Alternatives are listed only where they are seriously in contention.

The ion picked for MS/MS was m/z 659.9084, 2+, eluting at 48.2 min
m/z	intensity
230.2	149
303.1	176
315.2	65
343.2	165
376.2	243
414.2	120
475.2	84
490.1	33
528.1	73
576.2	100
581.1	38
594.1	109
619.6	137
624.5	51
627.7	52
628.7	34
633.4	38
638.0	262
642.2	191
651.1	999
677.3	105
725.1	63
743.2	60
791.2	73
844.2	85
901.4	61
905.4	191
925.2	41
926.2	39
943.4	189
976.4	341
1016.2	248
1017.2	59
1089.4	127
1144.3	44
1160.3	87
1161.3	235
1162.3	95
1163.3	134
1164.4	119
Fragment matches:
ion	m/z
y1	376.2
y2	475.2
y3	576.2
y4	677.3
y6	905.4
y7	976.4
b1	343.2
b2	414.2
b3	528.1
b4	642.2
b5	743.2
b7	943.4
a1	315.2
precursor-H2O^2+	651.1
Peptide: (+229.16)-LANNTTVK(+229.16)
How sure: 0.99
Modifications: a TMT 6/10/11-plex tag on the N-terminus and a TMT 6/10/11-plex tag on K8; Monoisotopic mass: 1317.8022 Da; Error: +0.0 ppm; Share of listed intensity explained: 53%; Backbone bonds with an ion: 7 of 7; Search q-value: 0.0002; Measured neutral mass: 1317.802 Da

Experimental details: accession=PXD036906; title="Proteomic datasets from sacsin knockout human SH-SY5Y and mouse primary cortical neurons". The sample was obtained from Mus musculus. The peptides result from digestion with trypsin. How were the ions fragmented? By CID. Fragment masses are of low resolution, good to about 0.5 m/z.